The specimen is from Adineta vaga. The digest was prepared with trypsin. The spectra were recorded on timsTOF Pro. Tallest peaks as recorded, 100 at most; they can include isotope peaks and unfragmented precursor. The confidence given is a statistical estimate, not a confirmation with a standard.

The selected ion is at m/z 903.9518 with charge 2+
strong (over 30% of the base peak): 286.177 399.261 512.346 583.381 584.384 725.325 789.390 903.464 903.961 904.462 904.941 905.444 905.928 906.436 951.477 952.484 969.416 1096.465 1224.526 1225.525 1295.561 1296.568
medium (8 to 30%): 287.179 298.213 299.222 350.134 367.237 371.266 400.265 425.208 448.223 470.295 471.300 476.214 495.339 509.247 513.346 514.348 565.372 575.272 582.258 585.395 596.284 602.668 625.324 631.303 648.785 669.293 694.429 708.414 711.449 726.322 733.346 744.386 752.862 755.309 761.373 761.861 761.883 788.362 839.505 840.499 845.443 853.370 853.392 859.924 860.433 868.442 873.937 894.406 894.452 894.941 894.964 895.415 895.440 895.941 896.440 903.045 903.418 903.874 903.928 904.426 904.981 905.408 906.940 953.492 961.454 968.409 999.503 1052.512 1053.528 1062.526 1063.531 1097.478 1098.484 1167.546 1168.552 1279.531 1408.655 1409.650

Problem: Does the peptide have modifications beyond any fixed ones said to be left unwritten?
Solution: No, nothing to report.

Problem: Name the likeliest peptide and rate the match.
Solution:
#1 TAIIIAQQDQESGNYR	near certain, 99%

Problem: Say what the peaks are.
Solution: 509.247 y4, 596.284 y5, 725.325 y6, 853.370 y7, 968.409 y8, 1096.465 y9, 1224.526 y10, 1295.561 y11, 1408.655 y12, 761.373 y13^2, 286.177 b3, 399.261 b4, 512.346 b5, 583.381 b6, 711.449 b7, 839.505 b8, 752.862 y13-17^2, 565.372 b6-18, 694.429 b7-17, 371.266 a4, 894.941 precursor-18^2, 895.440 precursor-17^2, 903.961 precursor^2, 298.213 int AII, 287.179 b3 isotope, 400.265 b4 isotope, 513.346 b5 isotope, 514.348 b5 2nd isotope, 584.384 b6 isotope, 895.941 precursor-17^2 isotope, 896.440 precursor-17^2 2nd isotope, 904.462 precursor^2 isotope, 1097.478 y9 isotope, 1098.484 y9 2nd isotope, 1225.525 y10 isotope, 1296.568 y11 isotope, 1409.650 y12 isotope